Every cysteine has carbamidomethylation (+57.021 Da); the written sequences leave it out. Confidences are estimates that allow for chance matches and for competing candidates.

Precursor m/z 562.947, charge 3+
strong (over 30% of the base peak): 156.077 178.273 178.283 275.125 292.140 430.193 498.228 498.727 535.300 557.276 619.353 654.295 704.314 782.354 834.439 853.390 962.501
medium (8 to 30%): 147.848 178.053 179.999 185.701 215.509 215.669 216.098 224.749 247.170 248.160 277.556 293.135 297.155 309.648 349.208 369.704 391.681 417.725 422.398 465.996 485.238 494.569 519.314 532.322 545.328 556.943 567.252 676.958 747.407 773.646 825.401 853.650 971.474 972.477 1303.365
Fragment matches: 532.322 = y4, 619.353 = y5 +S, 747.407 = y6 +Q, 834.439 = y7 +S, 417.725 = y7++, 962.501 = y9 +GA, 654.295 = b7, 782.354 = b9 +AG, 391.681 = b9++, 853.390 = b10 +A, 825.401 = a10, 556.943 = parent-H2O+++, 557.276 = parent-NH3+++, 216.098 = internal-AGS
Putative IDs:
1. [-17.0265]-QRGAGSNAGASQSTQRK (0.90)
PTMs: cyclisation to pyroglutamate on the N-terminus
Molecular formula: C65H111N27O26
Intensity explained: 35%
From protein: Zinc finger protein ZXDC (ZXDC, Q2QGD7)
Protein positions: 730-746
Precursor neutral mass: 1685.819 Da

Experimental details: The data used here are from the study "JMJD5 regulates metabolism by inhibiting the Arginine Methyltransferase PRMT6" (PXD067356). Species in the dataset: Homo sapiens and Mus musculus. PAC digest on HILIC beads (KingFisher) with trypsin; nanoLC on 25 cm Aurora C18 column, 70 min gradient; Orbitrap Fusion Lumos, DIA mode (45 windows). The digesting enzyme was trypsin. Recorded with HCD fragmentation (instrument: Orbitrap Fusion Lumos).